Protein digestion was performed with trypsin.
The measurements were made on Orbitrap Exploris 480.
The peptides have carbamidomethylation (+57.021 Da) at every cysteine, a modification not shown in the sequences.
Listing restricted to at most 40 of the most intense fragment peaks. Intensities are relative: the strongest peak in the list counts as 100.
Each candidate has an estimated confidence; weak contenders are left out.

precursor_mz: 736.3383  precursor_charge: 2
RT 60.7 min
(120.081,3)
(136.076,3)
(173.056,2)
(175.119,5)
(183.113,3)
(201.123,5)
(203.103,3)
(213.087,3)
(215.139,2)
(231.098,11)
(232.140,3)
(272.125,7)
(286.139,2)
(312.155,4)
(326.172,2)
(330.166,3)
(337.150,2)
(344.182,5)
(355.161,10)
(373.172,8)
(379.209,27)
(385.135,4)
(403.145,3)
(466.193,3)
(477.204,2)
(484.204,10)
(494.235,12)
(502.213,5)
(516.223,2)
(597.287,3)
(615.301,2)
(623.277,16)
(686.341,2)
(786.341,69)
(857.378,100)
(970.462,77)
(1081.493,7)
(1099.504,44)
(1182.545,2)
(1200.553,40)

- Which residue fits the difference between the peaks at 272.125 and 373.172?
  The gap equals 101.047 and corresponds to threonine (T), which has a residue mass of 101.048.

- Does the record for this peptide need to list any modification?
  None to report.

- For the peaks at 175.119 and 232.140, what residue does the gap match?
  Between the peaks lies a gap of 57.021, matching glycine (G), for which the residue mass is 57.021.

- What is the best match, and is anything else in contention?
  GDVTELAYEDFGR - confident, 99%

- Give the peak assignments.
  {"imm F": 120.081, "imm Y": 136.076, "b2+": 173.056, "y1+": 175.119, "internal-VT-H2O": 183.113, "internal-VT": 201.123, "internal-TE-CO": 203.103, "internal-TE-H2O": 213.087, "internal-TE": 231.098, "y2+": 232.140, "b3+": 272.125, "internal-VTE-H2O": 312.155, "internal-TEL-H2O": 326.172, "internal-VTE": 330.166, "internal-TEL": 344.182, "b4-H2O+": 355.161, "b4+": 373.172, "y3+": 379.209, "y4-NH3+": 477.204, "b5-H2O+": 484.204, "y4+": 494.235, "b5+": 502.213, "b6-H2O+": 597.287, "b6+": 615.301, "y5+": 623.277, "b7+": 686.341, "y6+": 786.341, "y7+": 857.378, "y8+": 970.462, "y9-H2O+": 1081.493, "y9+": 1099.504, "y10-H2O+": 1182.545, "y10+": 1200.553}

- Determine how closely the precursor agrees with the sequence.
  The computed m/z is 736.3386; the error is therefore -0.4 ppm.